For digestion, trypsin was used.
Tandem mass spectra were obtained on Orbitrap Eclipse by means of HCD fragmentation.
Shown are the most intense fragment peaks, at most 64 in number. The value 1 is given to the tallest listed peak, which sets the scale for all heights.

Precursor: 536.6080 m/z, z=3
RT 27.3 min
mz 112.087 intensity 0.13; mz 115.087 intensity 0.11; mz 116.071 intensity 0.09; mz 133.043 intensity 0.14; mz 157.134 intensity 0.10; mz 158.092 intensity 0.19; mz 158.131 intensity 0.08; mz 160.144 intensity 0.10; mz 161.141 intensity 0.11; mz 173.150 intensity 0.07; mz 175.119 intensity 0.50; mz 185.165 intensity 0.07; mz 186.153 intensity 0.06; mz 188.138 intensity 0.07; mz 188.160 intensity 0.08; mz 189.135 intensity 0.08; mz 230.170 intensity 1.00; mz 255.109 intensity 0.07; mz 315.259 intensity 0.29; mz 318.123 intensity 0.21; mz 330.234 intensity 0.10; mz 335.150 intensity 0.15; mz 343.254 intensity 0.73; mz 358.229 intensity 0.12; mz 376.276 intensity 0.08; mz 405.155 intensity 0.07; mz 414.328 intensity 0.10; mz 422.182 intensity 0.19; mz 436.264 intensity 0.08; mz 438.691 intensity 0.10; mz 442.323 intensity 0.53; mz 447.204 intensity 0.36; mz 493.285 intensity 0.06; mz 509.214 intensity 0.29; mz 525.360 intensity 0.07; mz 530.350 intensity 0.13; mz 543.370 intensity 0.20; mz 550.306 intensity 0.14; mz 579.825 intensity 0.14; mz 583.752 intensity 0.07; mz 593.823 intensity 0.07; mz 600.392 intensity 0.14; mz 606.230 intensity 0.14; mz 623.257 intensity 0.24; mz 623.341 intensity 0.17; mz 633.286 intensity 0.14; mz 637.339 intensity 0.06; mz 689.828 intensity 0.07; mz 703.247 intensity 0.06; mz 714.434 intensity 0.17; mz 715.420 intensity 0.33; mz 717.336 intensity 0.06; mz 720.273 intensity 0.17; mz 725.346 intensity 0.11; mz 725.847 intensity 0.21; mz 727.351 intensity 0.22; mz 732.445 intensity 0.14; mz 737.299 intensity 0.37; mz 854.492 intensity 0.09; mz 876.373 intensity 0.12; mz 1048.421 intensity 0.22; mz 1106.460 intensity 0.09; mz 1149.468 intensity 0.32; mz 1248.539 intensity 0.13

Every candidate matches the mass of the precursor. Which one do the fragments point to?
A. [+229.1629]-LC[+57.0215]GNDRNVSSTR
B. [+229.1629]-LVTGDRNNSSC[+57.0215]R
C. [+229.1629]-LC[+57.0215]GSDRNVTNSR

B, that is, [+229.1629]-LVTGDRNNSSC[+57.0215]R. Compare the matched b and y ions: 3 for A, 20 for B and 3 for C.

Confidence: almost certain, 99%
Peak identities:
- 112.087: imm. R-NH3
- 133.043: imm. C(cam)
- 158.092: y1-NH3
- 175.119: y1
- 230.170: tag ion
- 255.109: y4++
- 315.259: a1
- 318.123: y2-NH3
- 335.150: y2
- 343.254: b1
- 405.155: y3-NH3
- 414.328: a2
- 422.182: y3
- 436.264: b6++
- 438.691: y7-NH3++
- 442.323: b2
- 447.204: y7++
- 493.285: b7++
- 509.214: y4
- 525.360: b3-H2O
- 543.370: b3
- 550.306: b8++
- 583.752: y10++
- 593.823: b9++
- 600.392: b4
- 606.230: y5-NH3
- 623.257: y5
- 633.286: y11++
- 637.339: b10++
- 715.420: b5
- 720.273: y6-NH3
- 737.299: y6
- 854.492: b6-NH3
- 876.373: y7-NH3
- 1048.421: y9-NH3
- 1149.468: y10-NH3
- 1248.539: y11-NH3